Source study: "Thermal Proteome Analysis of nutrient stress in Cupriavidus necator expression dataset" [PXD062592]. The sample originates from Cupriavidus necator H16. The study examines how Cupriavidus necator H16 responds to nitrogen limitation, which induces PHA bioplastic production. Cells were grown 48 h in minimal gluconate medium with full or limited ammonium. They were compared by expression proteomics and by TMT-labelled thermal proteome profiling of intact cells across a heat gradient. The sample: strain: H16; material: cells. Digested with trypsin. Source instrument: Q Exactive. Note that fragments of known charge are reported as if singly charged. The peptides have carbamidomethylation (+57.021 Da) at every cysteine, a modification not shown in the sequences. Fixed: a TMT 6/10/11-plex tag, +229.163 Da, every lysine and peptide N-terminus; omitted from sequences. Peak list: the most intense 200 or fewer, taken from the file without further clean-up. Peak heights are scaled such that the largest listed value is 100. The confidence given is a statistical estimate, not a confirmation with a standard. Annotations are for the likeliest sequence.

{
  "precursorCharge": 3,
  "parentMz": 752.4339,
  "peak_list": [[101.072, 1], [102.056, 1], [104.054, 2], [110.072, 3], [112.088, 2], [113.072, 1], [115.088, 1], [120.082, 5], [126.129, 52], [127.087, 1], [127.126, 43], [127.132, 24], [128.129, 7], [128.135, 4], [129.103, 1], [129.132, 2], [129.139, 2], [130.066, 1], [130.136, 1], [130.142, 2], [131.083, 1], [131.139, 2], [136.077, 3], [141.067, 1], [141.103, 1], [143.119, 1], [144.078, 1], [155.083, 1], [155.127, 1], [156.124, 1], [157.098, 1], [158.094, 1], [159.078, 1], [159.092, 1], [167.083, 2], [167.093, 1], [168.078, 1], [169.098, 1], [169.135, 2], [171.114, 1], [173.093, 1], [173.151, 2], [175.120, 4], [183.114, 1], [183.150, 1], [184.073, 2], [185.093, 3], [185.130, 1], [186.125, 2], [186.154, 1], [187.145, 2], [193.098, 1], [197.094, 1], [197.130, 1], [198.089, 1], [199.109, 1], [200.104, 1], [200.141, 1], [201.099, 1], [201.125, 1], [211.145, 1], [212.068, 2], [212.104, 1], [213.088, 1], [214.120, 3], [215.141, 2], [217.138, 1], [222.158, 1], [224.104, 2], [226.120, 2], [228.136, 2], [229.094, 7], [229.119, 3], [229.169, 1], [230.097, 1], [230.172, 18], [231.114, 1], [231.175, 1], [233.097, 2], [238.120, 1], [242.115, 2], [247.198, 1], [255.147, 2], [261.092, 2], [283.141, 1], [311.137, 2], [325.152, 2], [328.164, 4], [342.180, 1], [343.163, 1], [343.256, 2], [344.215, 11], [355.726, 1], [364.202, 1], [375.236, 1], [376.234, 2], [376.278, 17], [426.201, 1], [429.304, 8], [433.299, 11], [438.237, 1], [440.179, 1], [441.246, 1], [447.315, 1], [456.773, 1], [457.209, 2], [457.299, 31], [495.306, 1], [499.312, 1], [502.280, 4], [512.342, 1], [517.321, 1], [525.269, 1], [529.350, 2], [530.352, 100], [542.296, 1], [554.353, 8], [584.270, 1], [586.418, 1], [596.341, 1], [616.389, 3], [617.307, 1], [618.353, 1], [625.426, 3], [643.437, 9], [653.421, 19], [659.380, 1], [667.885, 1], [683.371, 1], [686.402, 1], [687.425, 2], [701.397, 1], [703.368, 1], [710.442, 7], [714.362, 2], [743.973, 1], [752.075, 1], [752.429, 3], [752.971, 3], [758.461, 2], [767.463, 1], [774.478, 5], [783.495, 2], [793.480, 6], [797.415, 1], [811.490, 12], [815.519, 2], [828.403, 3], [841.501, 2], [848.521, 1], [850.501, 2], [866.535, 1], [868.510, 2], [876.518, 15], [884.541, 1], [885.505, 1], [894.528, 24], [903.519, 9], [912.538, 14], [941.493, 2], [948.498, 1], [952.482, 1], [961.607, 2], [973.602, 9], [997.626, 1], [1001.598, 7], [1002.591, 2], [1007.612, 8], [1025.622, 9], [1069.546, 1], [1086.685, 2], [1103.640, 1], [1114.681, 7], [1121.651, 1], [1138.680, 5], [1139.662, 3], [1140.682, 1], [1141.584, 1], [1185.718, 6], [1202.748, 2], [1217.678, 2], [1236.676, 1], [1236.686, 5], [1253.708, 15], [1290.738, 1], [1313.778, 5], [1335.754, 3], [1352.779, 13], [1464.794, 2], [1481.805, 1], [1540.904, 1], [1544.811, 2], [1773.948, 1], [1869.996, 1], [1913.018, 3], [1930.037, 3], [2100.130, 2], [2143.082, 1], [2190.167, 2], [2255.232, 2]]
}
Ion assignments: y1 +K 376.28; y2 +G 433.30; y3 +P 530.35; y4 +L 643.44; y5 +M 774.48; y6 +E 903.52; b1 +N 344.22; b2 +I 457.30; b3 +P 554.35; b4 +V 653.42; b5 +G 710.44; b6 +T 811.49; b7 +T 912.54; b8 +I 1025.62; b9 +N 1139.66; b10 +N 1253.71; b11 +V 1352.78; y3-H2O 512.34; y4-H2O 625.43; y6-H2O 885.51; b6-H2O 793.48; b7-H2O 894.53; b8-H2O 1007.61; b9-H2O 1121.65; b10-NH3 1236.69; b11-NH3 1335.75; b12-NH3 1464.79; a2 429.30; a6 783.50; a7 884.54; a8 997.63; internal PG-CO 127.09; internal VG-CO 129.10; internal GT-CO 131.08; internal GT-H2O 141.07; internal PG 155.08; internal VG 157.10; internal GT 159.08; internal PV-CO 169.14; internal IP-CO 183.15; internal NV-CO 186.13; internal TI-CO 187.15; internal PV 197.13; internal IN-CO 200.14; internal NN-CO 201.10; internal VE-CO 201.13; internal IP 211.15; internal NV 214.12; internal TI 215.14; internal IN 228.14; internal NN 229.09; internal VE 229.12; internal EM-CO 233.10; internal EM 261.09; internal NVE-H2O 325.15; internal NNV 328.16; internal INN 342.18; internal NVE 343.16; internal INNV 441.25; internal NNVE 457.21; imm E 102.06; imm M 104.05; tag ion 230.17; tag reporter 126.13; tag reporter 127.13; tag reporter 127.13; tag reporter 128.13; tag reporter 128.14; tag reporter 129.13; tag reporter 129.14; tag reporter 130.14; tag reporter 130.14; tag reporter 131.14; internal NN 13C 230.10; tag ion 13C 231.18
Candidate: NIPVGTTINNVEMLPGK
Estimated confidence: 99%
Chemical formula: C94[13C]8H173N23[15N]2O29S
Theoretical neutral mass: 2254.2761 Da
Mass error: +1.7 ppm
Measured neutral mass: 2254.280 Da
Order taken from the database: none